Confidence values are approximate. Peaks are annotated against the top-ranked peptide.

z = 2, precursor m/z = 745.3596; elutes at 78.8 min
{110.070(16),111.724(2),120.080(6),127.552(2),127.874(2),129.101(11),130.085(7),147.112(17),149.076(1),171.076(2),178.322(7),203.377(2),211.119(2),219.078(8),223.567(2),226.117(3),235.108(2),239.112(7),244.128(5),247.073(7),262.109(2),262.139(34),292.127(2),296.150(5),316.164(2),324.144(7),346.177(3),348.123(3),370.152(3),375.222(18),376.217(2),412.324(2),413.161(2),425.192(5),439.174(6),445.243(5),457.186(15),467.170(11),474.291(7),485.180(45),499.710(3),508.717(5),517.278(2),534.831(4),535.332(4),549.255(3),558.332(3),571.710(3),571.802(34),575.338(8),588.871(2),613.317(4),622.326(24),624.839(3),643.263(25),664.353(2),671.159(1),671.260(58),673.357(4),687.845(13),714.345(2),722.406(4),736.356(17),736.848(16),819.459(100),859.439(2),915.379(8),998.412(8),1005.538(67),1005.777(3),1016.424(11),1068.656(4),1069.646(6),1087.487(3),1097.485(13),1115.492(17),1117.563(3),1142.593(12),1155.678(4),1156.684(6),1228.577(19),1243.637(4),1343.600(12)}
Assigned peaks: y_1+ +K 147.112, y_2+ +D 262.139, y_3+ +I 375.222, y_4+ +V 474.291, y_5+ +T 575.338, y_6+ +F 722.406, y_7+ +P 819.459, y_8+ +W 1005.538, y_9+ +H 1142.593, y_9++ 571.802, y_10+ +T 1243.637, y_10++ 622.326, y_11++ +M 687.845, b_2+ +DM 247.073, b_3+ +T 348.123, b_4+ +H 485.180, b_5+ +W 671.260, b_7+ +PF 915.379, b_8+ +T 1016.424, b_8++ 508.717, b_9+ +V 1115.492, b_10+ +I 1228.577, b_11+ +D 1343.600, y_1-H2O+ 129.101, y_1-NH3+ 130.085, y_2-H2O+ 244.128, y_10-H2O++ 613.317, b_4-H2O+ 467.170, b_8-H2O+ 998.412, b_8-H2O++ 499.710, b_9-H2O+ 1097.485, a_2+ 219.078, a_4+ 457.186, a_5+ 643.263, prec-H2O++ 736.356, prec-NH3++ 736.848, internal-TH-CO 211.119, internal-TH 239.112, internal-HW-CO 296.150, internal-HW 324.144, internal-PFT 346.177, internal-MTH 370.152, internal-THW 425.192, internal-PFTV 445.243, internal-PFTVID 673.357, imm(H) 110.070, imm(F) 120.080
Suggested sequence: DMTHWPFTVIDK (0.99)
Modified residues: none; Theoretical neutral mass: 1488.7071 Da; Intensity explained: 88%; Bond coverage: 11 of 11; Neutral mass: 1488.705 Da; Stretches of unproven order: none

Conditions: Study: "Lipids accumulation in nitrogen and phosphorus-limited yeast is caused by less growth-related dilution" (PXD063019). Organisms in this study: Yarrowia lipolytica and Rhodotorula toruloides. Sample details: strain: IFO0880; material: cells; method: label-free data-dependent acquisition, Orbitrap Fusion Lumos. Digest: trypsin. Precursor fragmentation: HCD.